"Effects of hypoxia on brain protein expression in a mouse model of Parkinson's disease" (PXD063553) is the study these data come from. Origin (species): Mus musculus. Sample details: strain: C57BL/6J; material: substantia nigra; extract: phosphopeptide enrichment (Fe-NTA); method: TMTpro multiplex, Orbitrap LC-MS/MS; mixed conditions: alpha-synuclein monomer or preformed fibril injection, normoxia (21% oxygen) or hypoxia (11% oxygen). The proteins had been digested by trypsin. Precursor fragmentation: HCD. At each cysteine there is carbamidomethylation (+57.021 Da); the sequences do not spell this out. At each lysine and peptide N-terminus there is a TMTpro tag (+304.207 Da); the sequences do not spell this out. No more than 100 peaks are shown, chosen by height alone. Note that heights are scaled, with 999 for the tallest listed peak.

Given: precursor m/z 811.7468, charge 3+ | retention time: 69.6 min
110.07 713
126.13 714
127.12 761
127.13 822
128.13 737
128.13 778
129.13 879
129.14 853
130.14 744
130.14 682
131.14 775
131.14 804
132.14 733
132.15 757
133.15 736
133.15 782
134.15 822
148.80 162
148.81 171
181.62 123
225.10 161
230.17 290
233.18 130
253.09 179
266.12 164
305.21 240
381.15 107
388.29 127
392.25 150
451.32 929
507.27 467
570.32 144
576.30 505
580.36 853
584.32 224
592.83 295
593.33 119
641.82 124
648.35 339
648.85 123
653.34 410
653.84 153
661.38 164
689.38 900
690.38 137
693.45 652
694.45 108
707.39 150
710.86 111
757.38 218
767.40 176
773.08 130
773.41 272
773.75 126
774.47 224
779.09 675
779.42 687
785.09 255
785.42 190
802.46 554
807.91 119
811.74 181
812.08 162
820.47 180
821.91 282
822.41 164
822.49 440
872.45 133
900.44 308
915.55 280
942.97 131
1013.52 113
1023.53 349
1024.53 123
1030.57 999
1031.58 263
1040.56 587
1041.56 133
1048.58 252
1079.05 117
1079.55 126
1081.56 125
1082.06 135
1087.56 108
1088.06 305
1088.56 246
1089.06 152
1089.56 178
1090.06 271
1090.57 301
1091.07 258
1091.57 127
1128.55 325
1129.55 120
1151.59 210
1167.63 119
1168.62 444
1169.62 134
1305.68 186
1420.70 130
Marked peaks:
y1	451.32
y2	580.36
y3	693.45
y4	822.49
y9(2+)	767.40
b5	900.44
a5	872.45
parent-H3PO4(3+)	779.09
parent(3+)	811.74
imm. H	110.07
intact tag	305.21
tag reporter	126.13
tag reporter	127.12
tag reporter	127.13
tag reporter	128.13
tag reporter	128.13
tag reporter	129.13
tag reporter	129.14
tag reporter	130.14
tag reporter	130.14
tag reporter	131.14
tag reporter	131.14
tag reporter	132.14
tag reporter	132.15
tag reporter	133.15
tag reporter	133.15
tag reporter	134.15
y3+i	694.45
parent-H3PO4(3+)+i	779.42
parent(3+)+i	812.08
Potential peptides: {"EEAEHY[Phospho]QNLLELEK": "45%", "EEAEHY[Phospho]QNLLEELK": "30%", "another sequence or form": "25%"}